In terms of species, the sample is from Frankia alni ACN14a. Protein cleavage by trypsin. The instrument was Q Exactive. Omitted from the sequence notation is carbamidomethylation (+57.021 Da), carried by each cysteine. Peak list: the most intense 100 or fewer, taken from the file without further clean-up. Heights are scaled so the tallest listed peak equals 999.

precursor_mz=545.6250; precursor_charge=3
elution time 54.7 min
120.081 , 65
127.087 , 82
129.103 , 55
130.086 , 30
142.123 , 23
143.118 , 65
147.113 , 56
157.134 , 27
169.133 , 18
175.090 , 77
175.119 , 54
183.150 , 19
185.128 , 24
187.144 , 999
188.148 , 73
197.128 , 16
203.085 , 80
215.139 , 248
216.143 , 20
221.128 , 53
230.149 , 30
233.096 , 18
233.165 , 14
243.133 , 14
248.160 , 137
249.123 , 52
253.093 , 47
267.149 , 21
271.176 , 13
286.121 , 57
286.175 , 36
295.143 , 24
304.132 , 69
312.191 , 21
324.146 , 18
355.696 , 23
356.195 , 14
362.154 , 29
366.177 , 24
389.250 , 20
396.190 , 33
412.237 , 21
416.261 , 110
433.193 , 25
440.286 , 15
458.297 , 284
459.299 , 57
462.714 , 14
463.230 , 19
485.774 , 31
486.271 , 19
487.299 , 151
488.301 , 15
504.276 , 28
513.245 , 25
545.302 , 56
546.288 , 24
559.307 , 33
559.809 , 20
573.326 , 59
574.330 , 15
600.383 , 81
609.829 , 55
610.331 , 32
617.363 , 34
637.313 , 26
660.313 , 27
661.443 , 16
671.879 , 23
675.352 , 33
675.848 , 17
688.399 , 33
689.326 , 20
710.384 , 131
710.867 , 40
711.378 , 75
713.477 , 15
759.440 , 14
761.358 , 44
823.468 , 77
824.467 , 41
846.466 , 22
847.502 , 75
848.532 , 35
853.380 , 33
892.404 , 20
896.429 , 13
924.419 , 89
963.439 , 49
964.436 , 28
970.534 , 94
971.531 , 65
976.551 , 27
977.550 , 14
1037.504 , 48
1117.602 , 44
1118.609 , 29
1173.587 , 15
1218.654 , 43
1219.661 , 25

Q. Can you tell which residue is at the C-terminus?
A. K (lysine).

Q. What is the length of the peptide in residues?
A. Number of residues: 14.

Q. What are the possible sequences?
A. TLAMTFFIHDPITK - 99%

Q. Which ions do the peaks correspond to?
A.
- immonium F, 120.081
- y1-H2O, 129.103
- y1-NH3, 130.086
- y1, 147.113
- int. LA-CO, 157.134
- int. AM-CO, 175.090
- int. LA, 185.128
- a2, 187.144
- a2 M+1, 188.148
- b2-H2O, 197.128
- int. AM, 203.085
- b2, 215.139
- b2 M+1, 216.143
- int. TF-CO, 221.128
- y2-H2O, 230.149
- int. MT, 233.096
- y2, 248.160
- int. TF, 249.123
- int. HD, 253.093
- int. FF-CO, 267.149
- int. AMT-H2O, 286.121
- b3, 286.175
- int. FF, 295.143
- int. AMT, 304.132
- int. PIT, 312.191
- y6^2, 355.696
- y6^2 M+1, 356.195
- int. IHD, 366.177
- int. TFF, 396.190
- y7^2, 412.237
- y4-H2O, 440.286
- y4, 458.297
- y4 M+1, 459.299
- int. IHDP, 463.230
- y8^2, 485.774
- y8^2 M+1, 486.271
- int. FIHD, 513.245
- y9^2, 559.307
- y9^2 M+1, 559.809
- y5, 573.326
- y5 M+1, 574.330
- y10^2, 609.829
- y10^2 M+1, 610.331
- y11^2, 675.352
- y11^2 M+1, 675.848
- y6, 710.384
- y12^2, 710.867
- y7, 823.468
- y7 M+1, 824.467
- y8, 970.534
- y8 M+1, 971.531
- y9, 1117.602
- y9 M+1, 1118.609
- y10, 1218.654
- y10 M+1, 1219.661

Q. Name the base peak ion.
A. For m/z 187.144, the assignment is a2: the first 2 residues (TL), charge 1+, minus CO.

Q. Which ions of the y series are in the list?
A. y1, y2, y4, y5, y6, y7, y8, y9, y10, y11 and y12.

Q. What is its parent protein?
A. Glutamine synthetase (glnA, Q0RFE4), residues 87 to 100; number of other genes with the same peptide: 1.